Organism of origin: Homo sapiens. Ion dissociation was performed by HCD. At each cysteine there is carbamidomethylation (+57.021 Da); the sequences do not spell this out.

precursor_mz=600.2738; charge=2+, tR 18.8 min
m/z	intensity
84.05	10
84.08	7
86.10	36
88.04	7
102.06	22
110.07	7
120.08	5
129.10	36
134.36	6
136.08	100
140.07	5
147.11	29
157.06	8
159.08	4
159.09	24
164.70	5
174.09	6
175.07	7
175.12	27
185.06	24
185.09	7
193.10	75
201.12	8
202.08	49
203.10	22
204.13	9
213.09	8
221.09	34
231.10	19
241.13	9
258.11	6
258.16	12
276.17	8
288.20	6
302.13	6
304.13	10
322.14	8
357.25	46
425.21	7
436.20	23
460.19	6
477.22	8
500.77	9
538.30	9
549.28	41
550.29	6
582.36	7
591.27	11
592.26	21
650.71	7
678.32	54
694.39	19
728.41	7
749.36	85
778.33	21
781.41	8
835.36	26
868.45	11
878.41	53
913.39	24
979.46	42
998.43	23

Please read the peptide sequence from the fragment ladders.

Precursor m/z = 600.2738, charge = 2+, neutral mass = 1198.533 Da.

y series, read from the C-terminus, starting from water plus a proton (19.018):
y1 175.12: +156.10 = R
y2 276.17: +101.05 = T
y3 436.20: +160.03 = C(+57.02)
y4 549.28: +113.08 = L/I
y5 678.32: +129.04 = E
y6 749.36: +71.04 = A
y7 878.41: +129.05 = E
y8 979.46: +101.05 = T
What remains between the final y ion and the whole peptide (MH+)? 220.08 = a mass that would fit G + Y

The b series is read from the N-terminus and starts from a proton (1.007):
b2 221.09: +220.08 = a mass that would fit G + Y
b3 322.14: +101.05 = T

The steps fix {220.08}TEAELCTR, where a mass stands for residues that they leave open. L stands for leucine or isoleucine, which have the same mass.

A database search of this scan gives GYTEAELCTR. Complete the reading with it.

- GY: calculated 220.085, observed 220.08
Whole peptide: calculated 1198.529 Da, measured 1198.533.

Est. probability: 99%
Marked peaks:
84.05 → Imm-E-H2O
86.10 → Imm-L/I
102.06 → Imm-E
136.08 → Imm-Y
175.12 → y1
193.10 → a2
203.10 → internal TE-CO
213.09 → internal TE-H2O
221.09 → b2
231.10 → internal TE
258.16 → y2-H2O
276.17 → y2
302.13 → internal TEA
304.13 → b3-H2O
322.14 → b3
436.20 → y3
549.28 → y4
591.27 → prec-H2O 2+
678.32 → y5
749.36 → y6
878.41 → y7
979.46 → y8
Apparently also in the isolation window: SNYGWDQSDK/2 at m/z 600.25, with y1 147.11, b2 202.08, y5 592.26, y6 778.33, y7 835.36, y8 998.43